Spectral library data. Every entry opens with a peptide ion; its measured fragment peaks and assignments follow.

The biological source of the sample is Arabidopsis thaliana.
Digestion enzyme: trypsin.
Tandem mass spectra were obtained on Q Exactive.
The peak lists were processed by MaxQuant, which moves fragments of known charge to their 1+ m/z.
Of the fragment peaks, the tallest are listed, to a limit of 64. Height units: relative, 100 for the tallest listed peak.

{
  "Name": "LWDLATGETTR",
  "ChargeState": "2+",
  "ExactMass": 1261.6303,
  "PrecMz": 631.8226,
  "peaks": [[130.065, 2], [132.081, 1], [141.102, 15], [159.091, 4, "imm W"], [187.087, 9], [201.123, 2], [272.175, 20, "a2"], [285.086, 3], [300.155, 3, "internal DLA"], [300.170, 15, "b2"], [302.113, 8, "internal WD"], [377.214, 5, "y3"], [413.240, 1], [415.197, 33, "b3"], [441.176, 1], [486.234, 2, "internal WDLA"], [499.250, 1], [500.287, 1], [506.256, 2, "y4"], [563.278, 16, "y5"], [566.770, 1, "y10-NH3²⁺"], [603.309, 1], [664.325, 40, "y6"], [717.352, 4, "y7-H2O"], [735.362, 48, "y7"], [848.447, 33, "y8"], [945.459, 8, "y9-H2O"], [963.473, 100, "y9"], [1149.551, 7, "y10"]]
}
Probability correct: 99%

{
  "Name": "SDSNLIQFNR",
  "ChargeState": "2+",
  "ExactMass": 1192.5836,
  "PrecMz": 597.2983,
  "peaks": [[120.165, 3], [129.102, 4], [129.114, 4, "imm R"], [131.742, 3], [156.221, 3], [173.151, 4], [175.071, 5, "a2"], [182.288, 4], [203.066, 11, "b2"], [262.522, 5], [315.166, 5, "internal SNL"], [357.067, 8], [379.478, 5], [384.045, 5], [386.128, 9, "b4-H2O"], [389.702, 5], [413.266, 5], [433.408, 5], [436.230, 6, "y3"], [449.458, 5], [504.558, 6], [517.223, 12, "b5"], [564.286, 62, "y4"], [677.371, 100, "y5"], [790.453, 26, "y6"], [842.080, 6], [905.498, 7], [1087.369, 6]]
}
Probability correct: 99%

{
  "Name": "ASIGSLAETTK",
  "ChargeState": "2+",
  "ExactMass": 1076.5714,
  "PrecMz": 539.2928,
  "peaks": [[128.185, 2], [131.082, 2, "a2"], [143.117, 4, "internal IG-CO"], [147.112, 4, "y1"], [159.076, 8, "b2"], [162.867, 2], [171.112, 5, "internal IG"], [173.128, 4, "internal SI-CO"], [185.165, 7], [187.070, 3], [201.123, 3, "internal SI"], [206.392, 3], [242.149, 3], [254.149, 5, "b3-H2O"], [271.173, 3], [299.138, 5], [344.812, 3], [416.610, 6], [439.845, 3], [443.705, 5], [446.741, 3], [489.748, 27], [501.113, 4], [549.286, 4, "y5"], [615.041, 3], [656.602, 3], [662.371, 10, "y6"], [678.329, 5], [725.346, 8], [735.365, 9], [745.408, 3], [749.404, 13, "y7"], [750.388, 7], [806.425, 100, "y8"], [881.436, 7], [907.452, 19], [911.527, 4], [919.507, 15, "y9"], [951.391, 4]]
}
Probability correct: 99%

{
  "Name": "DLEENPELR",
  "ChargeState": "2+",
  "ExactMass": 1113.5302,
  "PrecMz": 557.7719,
  "peaks": [[129.102, 1], [175.119, 2, "y1"], [183.113, 2], [201.123, 58, "a2"], [215.140, 2], [229.118, 14, "b2"], [239.899, 1], [249.004, 2], [259.092, 3, "internal EE"], [262.656, 2], [288.203, 18, "y2"], [295.125, 2], [313.818, 2], [322.997, 2], [325.135, 2], [355.124, 3], [358.161, 3, "b3"], [375.814, 2], [400.008, 2], [440.664, 2], [444.944, 4], [514.298, 49, "y4"], [610.439, 2], [628.341, 33, "y5"], [739.375, 3, "y6-H2O"], [757.382, 45, "y6"], [864.574, 2], [868.419, 13, "y7-H2O"], [869.404, 2, "y7-NH3"], [886.426, 100, "y7"], [1009.491, 3], [1118.555, 2]]
}
Probability correct: 99%